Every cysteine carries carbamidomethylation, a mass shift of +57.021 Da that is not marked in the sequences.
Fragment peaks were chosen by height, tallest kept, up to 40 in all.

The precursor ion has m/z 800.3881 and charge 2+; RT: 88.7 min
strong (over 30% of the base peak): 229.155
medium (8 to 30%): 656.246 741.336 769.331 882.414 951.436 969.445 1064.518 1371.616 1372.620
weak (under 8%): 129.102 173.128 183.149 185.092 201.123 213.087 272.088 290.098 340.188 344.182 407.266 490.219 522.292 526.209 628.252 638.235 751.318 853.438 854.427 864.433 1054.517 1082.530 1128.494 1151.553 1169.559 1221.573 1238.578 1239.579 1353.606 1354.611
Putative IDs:
- SGVCDHIISLSSDPL - firm, 99%
PTMs: only the fixed ones
Monoisotopic mass: 1598.7610 Da
Error: +0.4 ppm
Cleavages seen: 8 of 14
Source protein: Connector enhancer of kinase suppressor of ras 2 (CNKSR2, Q8WXI2)
Position in protein: 192-206
Species: Homo sapiens
Residues the ladder does not order: S1-H6, P14-L15
Fragment matches:
- 229.155: y2 +PL
- 344.182: y3 +D
- 656.246: b6
- 769.331: b7 +I
- 882.414: b8 +I
- 969.445: b9 +S
- 1082.530: b10 +L
- 1169.559: b11 +S
- 1371.616: b13 +SD
- 638.235: b6-H2O
- 751.318: b7-H2O
- 951.436: b9-H2O
- 1064.518: b10-H2O
- 1151.553: b11-H2O
- 1238.578: b12-H2O
- 1353.606: b13-H2O
- 628.252: a6
- 741.336: a7
- 173.128: IS-CO internal
- 185.092: DP-CO internal
- 201.123: IS internal
- 213.087: DP internal
- 272.088: SSD-H2O internal
- 290.098: SSD internal
- 526.209: CDHI internal
- 1239.579: b12-H2O isotope
- 1354.611: b13-H2O isotope
- 1372.620: b13 isotope

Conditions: Derived from Homo sapiens. Proteins were digested with chymotrypsin. Instrument: Orbitrap Eclipse (fragmentation by HCD).